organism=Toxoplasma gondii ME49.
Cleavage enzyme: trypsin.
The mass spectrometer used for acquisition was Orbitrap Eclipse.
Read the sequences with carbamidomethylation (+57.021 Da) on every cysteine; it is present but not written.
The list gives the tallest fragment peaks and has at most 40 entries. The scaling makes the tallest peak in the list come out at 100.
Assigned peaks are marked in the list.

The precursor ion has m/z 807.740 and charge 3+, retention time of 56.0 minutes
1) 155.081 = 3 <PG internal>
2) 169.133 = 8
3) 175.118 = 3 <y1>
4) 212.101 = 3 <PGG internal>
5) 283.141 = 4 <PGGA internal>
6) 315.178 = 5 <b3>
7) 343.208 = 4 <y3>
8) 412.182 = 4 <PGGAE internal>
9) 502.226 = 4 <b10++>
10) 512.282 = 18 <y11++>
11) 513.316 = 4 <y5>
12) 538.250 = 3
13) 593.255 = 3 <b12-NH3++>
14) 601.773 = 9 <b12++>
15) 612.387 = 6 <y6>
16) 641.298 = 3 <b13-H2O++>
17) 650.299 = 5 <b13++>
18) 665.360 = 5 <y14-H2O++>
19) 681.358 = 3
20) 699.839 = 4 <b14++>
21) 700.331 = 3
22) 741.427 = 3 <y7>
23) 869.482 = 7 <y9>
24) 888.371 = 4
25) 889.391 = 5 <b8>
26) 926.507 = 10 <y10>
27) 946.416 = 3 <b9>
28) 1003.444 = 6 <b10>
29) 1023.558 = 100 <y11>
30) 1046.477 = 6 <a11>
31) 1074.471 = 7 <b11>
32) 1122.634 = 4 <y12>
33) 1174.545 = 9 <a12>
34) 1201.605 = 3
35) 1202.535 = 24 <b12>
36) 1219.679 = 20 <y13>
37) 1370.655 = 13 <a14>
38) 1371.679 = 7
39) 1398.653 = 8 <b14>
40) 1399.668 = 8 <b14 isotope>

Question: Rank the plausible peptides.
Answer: GTRPGPYCGGAQPVPGGAEVGLPAR (0.99)

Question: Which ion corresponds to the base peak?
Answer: It is y11 at m/z 1023.558: the last 11 residues (PGGAEVGLPAR), charge 1+.